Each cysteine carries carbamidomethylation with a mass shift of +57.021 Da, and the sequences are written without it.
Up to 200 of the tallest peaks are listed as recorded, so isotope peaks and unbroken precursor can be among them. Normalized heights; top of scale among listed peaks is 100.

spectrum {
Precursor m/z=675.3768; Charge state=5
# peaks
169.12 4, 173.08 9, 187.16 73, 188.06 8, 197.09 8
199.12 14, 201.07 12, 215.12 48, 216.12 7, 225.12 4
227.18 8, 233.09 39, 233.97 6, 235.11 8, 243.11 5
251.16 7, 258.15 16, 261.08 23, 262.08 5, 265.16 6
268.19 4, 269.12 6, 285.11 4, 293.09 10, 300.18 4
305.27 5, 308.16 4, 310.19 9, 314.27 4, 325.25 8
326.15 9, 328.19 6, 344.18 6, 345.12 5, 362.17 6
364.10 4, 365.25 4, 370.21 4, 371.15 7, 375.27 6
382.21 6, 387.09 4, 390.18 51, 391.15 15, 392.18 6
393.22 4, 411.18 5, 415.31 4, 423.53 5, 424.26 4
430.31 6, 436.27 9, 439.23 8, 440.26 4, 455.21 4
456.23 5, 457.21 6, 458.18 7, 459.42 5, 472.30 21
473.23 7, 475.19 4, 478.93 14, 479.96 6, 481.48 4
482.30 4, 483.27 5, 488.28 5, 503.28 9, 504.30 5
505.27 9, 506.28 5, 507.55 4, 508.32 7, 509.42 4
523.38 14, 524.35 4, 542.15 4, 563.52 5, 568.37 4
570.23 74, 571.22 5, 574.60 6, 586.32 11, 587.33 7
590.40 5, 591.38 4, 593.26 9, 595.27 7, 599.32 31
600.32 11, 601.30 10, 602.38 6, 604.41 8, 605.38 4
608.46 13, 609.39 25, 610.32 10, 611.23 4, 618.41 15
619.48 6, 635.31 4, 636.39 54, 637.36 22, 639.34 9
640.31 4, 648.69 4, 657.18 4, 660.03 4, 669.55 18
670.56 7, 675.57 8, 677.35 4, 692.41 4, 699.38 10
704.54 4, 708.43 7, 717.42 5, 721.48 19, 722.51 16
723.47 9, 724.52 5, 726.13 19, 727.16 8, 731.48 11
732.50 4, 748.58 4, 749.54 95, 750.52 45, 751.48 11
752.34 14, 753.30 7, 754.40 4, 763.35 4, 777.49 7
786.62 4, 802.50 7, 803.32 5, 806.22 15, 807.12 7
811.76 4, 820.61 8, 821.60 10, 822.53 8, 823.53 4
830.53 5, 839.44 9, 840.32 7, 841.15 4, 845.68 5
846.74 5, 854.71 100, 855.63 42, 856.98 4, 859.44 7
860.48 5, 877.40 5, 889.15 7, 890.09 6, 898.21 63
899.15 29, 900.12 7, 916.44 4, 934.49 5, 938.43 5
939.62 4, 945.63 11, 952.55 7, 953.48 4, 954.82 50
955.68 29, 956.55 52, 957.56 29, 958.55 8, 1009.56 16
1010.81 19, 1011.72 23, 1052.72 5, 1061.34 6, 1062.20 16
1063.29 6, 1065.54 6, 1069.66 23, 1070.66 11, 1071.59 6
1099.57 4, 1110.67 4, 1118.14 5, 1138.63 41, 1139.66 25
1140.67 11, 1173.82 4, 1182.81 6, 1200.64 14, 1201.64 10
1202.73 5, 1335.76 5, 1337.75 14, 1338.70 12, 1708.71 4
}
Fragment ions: y2 268.19; y3 325.25; y4 472.30; y5 609.39; y7 859.44; y8 956.55; y8^2 478.93; y9 1069.66; y10 1200.64; y11 1337.75; y11^2 669.55; y12^2 726.13; y14^2 854.71; y15^2 898.21; y15^3 599.32; y16^2 954.82; y19^2 1118.14; b4 436.27; b5 523.38; b6 636.39; b7 749.54; b9 1009.56; b10 1138.63; b6-H2O 618.41; b7-H2O 731.48; b12-NH3 1335.76; a7 721.48; b5-H2O or b9^2 505.27; y14^3 or b10^2 570.23; y4 isotope 473.23; b5 isotope 524.35; y5 isotope 610.32; b6-H2O isotope 619.48; b6 isotope 637.36; b7 isotope 750.52; y7 isotope 860.48; y8 isotope 957.56; y9 isotope 1070.66; b10 isotope 1139.66; y10 isotope 1201.64; y11 isotope 1338.70
Likeliest peptide: K[Label:13C(6)15N(2)]GELSIIPYEITLLSPCLHMLPHLHFGLK[Label:13C(6)15N(2)], 99%
PTMs: a heavy SILAC label on K1 and a heavy SILAC label on K29
Taxon: Homo sapiens
Observed mass: 3371.848 Da

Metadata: Derived from Homo sapiens. The experiment used Orbitrap Fusion as its mass spectrometer. MS2 resolution: low (0.5 m/z tolerance).